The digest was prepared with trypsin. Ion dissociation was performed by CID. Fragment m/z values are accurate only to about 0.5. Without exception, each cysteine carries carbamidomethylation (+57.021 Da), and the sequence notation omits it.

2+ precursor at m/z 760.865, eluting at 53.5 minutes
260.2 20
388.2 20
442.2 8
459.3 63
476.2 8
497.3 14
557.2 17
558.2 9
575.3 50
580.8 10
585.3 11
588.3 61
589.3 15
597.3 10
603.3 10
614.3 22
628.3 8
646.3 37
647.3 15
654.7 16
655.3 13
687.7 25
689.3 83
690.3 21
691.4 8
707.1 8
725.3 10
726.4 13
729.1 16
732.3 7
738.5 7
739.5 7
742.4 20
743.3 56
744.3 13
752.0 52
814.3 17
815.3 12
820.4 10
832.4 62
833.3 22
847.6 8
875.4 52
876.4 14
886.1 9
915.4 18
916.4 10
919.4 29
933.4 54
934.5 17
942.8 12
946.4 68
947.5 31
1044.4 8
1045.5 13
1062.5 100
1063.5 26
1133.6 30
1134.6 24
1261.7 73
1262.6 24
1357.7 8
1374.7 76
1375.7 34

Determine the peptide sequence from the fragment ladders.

With m/z 760.865 and charge 2+, the precursor has a neutral mass of 1519.715 Da.

Take water plus a proton (19.018) as the start and read the y series from the C-terminus:
y2 260.2: +241.2 = maybe K/Q + L/I; order not shown
y3 388.2: +128.0 = K/Q
y4 459.3: +71.1 = A
y5 588.3: +129.0 = E
y6 689.3: +101.0 = T
y 875.4: +186.1 = maybe W, or A + D, or E + G, or S + V; order not shown
y 946.4: +71.0 = A
y 1045.5: +99.1 = V
y 1357.7: +312.2 = possibly R + R
From the last y ion up to MH+: 163.0 = Y

The b ions, taken from the N-terminus, build up from a proton (1.007):
b 476.2: +475.2 = unidentified residues
b 575.3: +99.1 = V
b 646.3: +71.0 = A
b 832.4: +186.1 = maybe W, or A + D, or E + G, or S + V; order not shown
b 933.4: +101.0 = T
b 1062.5: +129.1 = E
b 1133.6: +71.1 = A
b 1261.7: +128.1 = K/Q
b 1374.7: +113.0 = L/I
Last b ion to whole peptide (MH+, less water): 128.0 = K/Q

That gives Y(312.2 Da)VA(186.1 Da)TEA(K/Q)L(K/Q); these steps do not settle the rest. Read L as L or I.

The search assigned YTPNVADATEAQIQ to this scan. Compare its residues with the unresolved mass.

312.2: TPN, 312.143 by calculation
186.1: DA, 186.064 by calculation
Total: 1519.715 Da calculated, 1519.715 Da from the precursor.

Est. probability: 0.99
Explained peaks:
| m/z | ion |
|---|---|
| 260.2 | y2 |
| 388.2 | y3 |
| 459.3 | y4 |
| 588.3 | y5 |
| 689.3 | y6 |
| 875.4 | y8 |
| 946.4 | y9 |
| 1045.5 | y10 |
| 1357.7 | y13 |
| 476.2 | b4 |
| 575.3 | b5 |
| 646.3 | b6 |
| 832.4 | b8 |
| 933.4 | b9 |
| 1062.5 | b10 |
| 1133.6 | b11 |
| 1261.7 | b12 |
| 1374.7 | b13 |
| 442.2 | y4-NH3 |
| 557.2 | b5-H2O |
| 628.3 | b6-H2O |
| 743.3 | b7-H2O |
| 814.3 | b8-H2O |
| 915.4 | b9-H2O |
| 1044.4 | b10-H2O |
| 752.0 | parent-H2O++ |
| 589.3 | y5 M+1 |
| 647.3 | b6 M+1 |
| 690.3 | y6 M+1 |
| 833.3 | b8 M+1 |
| 876.4 | y8 M+1 |
| 934.5 | b9 M+1 |
| 947.5 | y9 M+1 |
| 1063.5 | b10 M+1 |
| 1134.6 | b11 M+1 |
| 1262.6 | b12 M+1 |
| 1375.7 | b13 M+1 |